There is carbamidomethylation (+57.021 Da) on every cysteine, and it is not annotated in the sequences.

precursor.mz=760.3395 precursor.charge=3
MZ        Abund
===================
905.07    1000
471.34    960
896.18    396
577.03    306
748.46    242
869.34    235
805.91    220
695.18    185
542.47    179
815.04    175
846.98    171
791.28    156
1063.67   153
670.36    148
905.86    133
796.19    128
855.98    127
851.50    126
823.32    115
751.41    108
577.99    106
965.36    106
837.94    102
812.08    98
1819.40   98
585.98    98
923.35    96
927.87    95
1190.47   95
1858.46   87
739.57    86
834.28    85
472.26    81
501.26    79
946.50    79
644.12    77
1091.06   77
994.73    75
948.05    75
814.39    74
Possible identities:
* IS(+79.97)EGGNGGAAAGSPSGTASGAAPAQR, probability 70%
* ISEGGNGGAAAGS(+79.97)PSGTASGAAPAQR, probability 15%
Observed mass: 2277.997 Da
Matched peaks, taking the likeliest candidate: 471.34 is y4; 542.47 is y5 +A; 670.36 is y7 +GA; 585.98 is y13^2+; 695.18 is b7; 823.32 is b9 +GA; 965.36 is b11 +AA; 834.28 is b20^2+; 869.34 is b21^2+ +A; 905.07 is b22^2+ +A; 577.03 is y13-H2O^2+; 855.98 is b22-H3PO4^2+; 896.18 is b22-H2O^2+; 472.26 is y4 isotope

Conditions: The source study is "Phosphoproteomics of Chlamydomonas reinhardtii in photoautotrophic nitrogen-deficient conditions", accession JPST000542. Sample details: organism: Chlamydomonas reinhardtii; material: cells; genotype: tar1-1 mutant; medium: photoautotrophic, nitrogen-deficient, air with 5% CO2. Cleavage enzyme: trypsin. Run on LTQ Orbitrap. Fragment masses are of low resolution, good to about 0.5 m/z.